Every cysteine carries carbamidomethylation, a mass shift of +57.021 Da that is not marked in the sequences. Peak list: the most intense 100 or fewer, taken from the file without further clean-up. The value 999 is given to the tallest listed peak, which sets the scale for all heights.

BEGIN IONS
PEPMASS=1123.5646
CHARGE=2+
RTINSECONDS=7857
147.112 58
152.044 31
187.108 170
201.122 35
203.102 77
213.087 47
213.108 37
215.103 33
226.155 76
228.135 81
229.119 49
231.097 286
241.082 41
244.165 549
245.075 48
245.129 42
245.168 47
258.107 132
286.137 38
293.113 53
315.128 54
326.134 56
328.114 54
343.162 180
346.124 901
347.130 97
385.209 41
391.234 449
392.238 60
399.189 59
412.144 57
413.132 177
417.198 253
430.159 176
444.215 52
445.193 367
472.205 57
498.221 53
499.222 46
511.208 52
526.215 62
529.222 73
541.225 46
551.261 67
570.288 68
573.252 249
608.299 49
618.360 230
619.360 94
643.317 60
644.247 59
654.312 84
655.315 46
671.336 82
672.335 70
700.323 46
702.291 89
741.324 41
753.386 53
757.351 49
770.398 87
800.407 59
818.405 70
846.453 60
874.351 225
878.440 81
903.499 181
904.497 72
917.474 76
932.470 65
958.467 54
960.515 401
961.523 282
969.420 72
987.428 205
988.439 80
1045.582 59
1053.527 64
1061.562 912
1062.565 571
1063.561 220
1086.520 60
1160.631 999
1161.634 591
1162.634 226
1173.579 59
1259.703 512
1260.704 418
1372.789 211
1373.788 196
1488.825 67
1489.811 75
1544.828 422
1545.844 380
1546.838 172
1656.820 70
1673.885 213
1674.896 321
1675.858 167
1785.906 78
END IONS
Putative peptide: TEDVQEGDLVVTGGLDNIFPK - firm, 99%
Modified residues: none
Elemental formula: C98H156N24O36
Calculated monoisotopic mass: 2245.1114 Da
Explained intensity: 82%
Protein: Cell shape-determining protein MreC (B9G79_06970, A0A1Z3N773)
Position in protein: 199-219
Species: Bdellovibrio bacteriovorus
Residues the ladder does not order: T1-E2, G7-D8, G14-D16, N17-I18
Peak annotations: 147.112 [y1]; 187.108 [internal DV-28]; 201.122 [internal VT]; 203.102 [a2]; 213.087 [b2-18]; 215.103 [internal DV]; 226.155 [y2-18]; 228.135 [internal VQ]; 229.119 [internal DL]; 231.097 [b2]; 244.165 [y2]; 245.075 [internal ED]; 245.129 [internal FP]; 245.168 [y2 M+1]; 258.107 [internal QE]; 286.137 [internal GDL]; 315.128 [internal QEG]; 328.114 [b3-18]; 343.162 [internal DVQ]; 346.124 [b3]; 347.130 [b3 M+1]; 385.209 [internal GDLV]; 391.234 [y3]; 392.238 [y3 M+1]; 417.198 [a4]; 430.159 [internal QEGD]; 445.193 [b4]; 472.205 [internal EDVQ]; 573.252 [b5]; 618.360 [y5]; 619.360 [y5 M+1]; 702.291 [b6]; 874.351 [b8]; 903.499 [y8]; 904.497 [y8 M+1]; 960.515 [y9]; 961.523 [y9 M+1]; 969.420 [b9-18]; 987.428 [b9]; 988.439 [b9 M+1]; 1061.562 [y10]; 1062.565 [y10 M+1]; 1063.561 [y10 M+2]; 1160.631 [y11]; 1161.634 [y11 M+1]; 1162.634 [y11 M+2]; 1259.703 [y12]; 1260.704 [y12 M+1]; 1372.789 [y13]; 1373.788 [y13 M+1]; 1544.828 [y15]; 1545.844 [y15 M+1]; 1546.838 [y15 M+2]; 1673.885 [y16]; 1674.896 [y16 M+1]

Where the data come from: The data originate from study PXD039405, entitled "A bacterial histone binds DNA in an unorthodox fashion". The study tests whether the histone-fold protein Bd0055 is an abundant chromatin component in the predatory bacterium Bdellovibrio bacteriovorus. Label-free proteomics was done on whole cell extracts of attack-phase cells and on sucrose-gradient fractions (soluble top fraction versus nucleoid fraction) to measure protein abundance and nucleoid enrichment. This deposit holds whole cell extract runs and top-fraction runs, each in duplicate. Recorded for this sample: organism: Bdellovibrio bacteriovorus; material: cells; extract: whole cell extract; method: Q Exactive, HCD, 120 min gradient. The protein sample was treated with trypsin for digestion. Fragmentation was done with HCD.